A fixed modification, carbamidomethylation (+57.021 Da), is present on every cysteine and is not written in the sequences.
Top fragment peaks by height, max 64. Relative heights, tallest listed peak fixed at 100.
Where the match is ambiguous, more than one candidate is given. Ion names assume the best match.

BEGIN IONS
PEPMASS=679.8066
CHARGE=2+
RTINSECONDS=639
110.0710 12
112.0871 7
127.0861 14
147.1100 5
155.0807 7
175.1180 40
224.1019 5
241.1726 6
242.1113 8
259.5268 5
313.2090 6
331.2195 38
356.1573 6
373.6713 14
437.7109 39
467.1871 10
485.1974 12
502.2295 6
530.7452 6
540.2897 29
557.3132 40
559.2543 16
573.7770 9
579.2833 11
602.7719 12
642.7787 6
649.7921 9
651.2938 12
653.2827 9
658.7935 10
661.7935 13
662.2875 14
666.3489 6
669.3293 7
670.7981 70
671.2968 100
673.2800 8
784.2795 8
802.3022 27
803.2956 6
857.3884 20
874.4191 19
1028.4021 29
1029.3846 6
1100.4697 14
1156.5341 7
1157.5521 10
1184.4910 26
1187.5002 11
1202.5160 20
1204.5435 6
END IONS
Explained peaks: 175.1180 [y1], 331.2195 [y2], 557.3132 [y4], 874.4191 [y7], 437.7109 [y7²⁺], 502.2295 [y8²⁺], 530.7452 [y9²⁺], 559.2543 [y10²⁺], 1204.5435 [y11], 602.7719 [y11²⁺], 651.2938 [y12²⁺], 155.0807 [b2], 242.1113 [b3], 356.1573 [b5], 485.1974 [b6], 802.3022 [b9], 1028.4021 [b11], 1184.4910 [b12], 313.2090 [y2-H2O], 540.2897 [y4-NH3], 669.3293 [y5-NH3], 857.3884 [y7-NH3], 1100.4697 [y10-NH3], 1187.5002 [y11-NH3], 642.7787 [y12-NH3²⁺], 224.1019 [b3-H2O], 467.1871 [b6-H2O], 784.2795 [b9-H2O], 127.0861 [a2], 670.7981 [parent-H2O²⁺], 671.2968 [parent-NH3²⁺], 112.0871 [R-NH3 immonium]
Peptide matches:
- GPSGGEGMEPERR, confident, 99%
Chemical formula: C53H87N19O21S; Theoretical neutral mass: 1357.6045 Da; Error: -4.3 ppm; Intensity explained: 78%; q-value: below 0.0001; Protein: LIM and SH3 domain protein 1 (LASP1, Q14847); Position in protein: 132-144; Order not fixed by the main ion series: G7-E9, P10-E11

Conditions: Source organism: Homo sapiens. Proteomic analysis of colon biopsy tissue from ulcerative colitis patients, comparing responders and non-responders to infliximab, and severe versus mild disease without infliximab history. The aim is to identify candidate drug targets and predictors of non-response to infliximab. Sample conditions: material: colon biopsy tissue; clinical group: severe ulcerative colitis; treatment: none (no infliximab history). Proteins were digested with trypsin. The fragmentation method was HCD, and the measurements were made on Orbitrap Exploris 480.